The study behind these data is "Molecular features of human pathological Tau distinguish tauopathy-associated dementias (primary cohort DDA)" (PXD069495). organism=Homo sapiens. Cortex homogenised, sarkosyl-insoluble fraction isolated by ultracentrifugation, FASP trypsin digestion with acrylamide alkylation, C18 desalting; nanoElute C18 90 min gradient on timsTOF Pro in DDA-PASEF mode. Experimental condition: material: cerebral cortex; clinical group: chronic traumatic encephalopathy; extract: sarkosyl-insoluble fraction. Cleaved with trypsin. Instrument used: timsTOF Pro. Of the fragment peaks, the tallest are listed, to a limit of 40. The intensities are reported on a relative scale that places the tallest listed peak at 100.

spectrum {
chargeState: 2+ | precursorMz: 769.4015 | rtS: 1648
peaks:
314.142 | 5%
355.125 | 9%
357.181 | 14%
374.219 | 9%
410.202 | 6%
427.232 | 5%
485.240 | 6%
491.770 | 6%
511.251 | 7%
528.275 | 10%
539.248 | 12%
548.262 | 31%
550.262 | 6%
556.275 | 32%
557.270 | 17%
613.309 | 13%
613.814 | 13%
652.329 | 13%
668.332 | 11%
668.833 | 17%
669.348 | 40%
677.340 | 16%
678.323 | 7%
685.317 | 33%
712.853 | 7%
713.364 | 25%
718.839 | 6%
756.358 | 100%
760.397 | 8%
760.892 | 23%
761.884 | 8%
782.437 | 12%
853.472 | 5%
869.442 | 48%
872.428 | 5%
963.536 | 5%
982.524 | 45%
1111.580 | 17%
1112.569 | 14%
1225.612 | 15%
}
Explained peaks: [(374.219, "y3"), (410.202, "b4-NH3"), (427.232, "b4"), (485.240, "int. QNEL"), (491.770, "y8(2+)"), (528.275, "a5"), (539.248, "b5-NH3"), (548.262, "y4"), (556.275, "b5"), (613.309, "y10(2+)"), (613.814, "y10(2+)+i"), (652.329, "b6-NH3"), (668.332, "y11-H2O(2+)"), (668.833, "y11-NH3(2+)"), (669.348, "b6"), (677.340, "y11(2+)"), (685.317, "y5"), (712.853, "y12(2+)"), (756.358, "y6"), (760.397, "p-H2O(2+)"), (760.892, "p-NH3(2+)"), (782.437, "b7"), (853.472, "b8"), (869.442, "y7"), (982.524, "y8"), (1111.580, "y9"), (1225.612, "y10")]
Best candidate: LAQNELIAHC[+71.0371]QAR (0.99)
PTMs: propionamide on C10
Formula: C64H108N22O20S
Monoisotopic mass: 1536.7831 Da
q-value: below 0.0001
Protein: Aldo-keto reductase family 1 member A1 (AKR1A1, P14550)
Order taken from the database: Q11-R13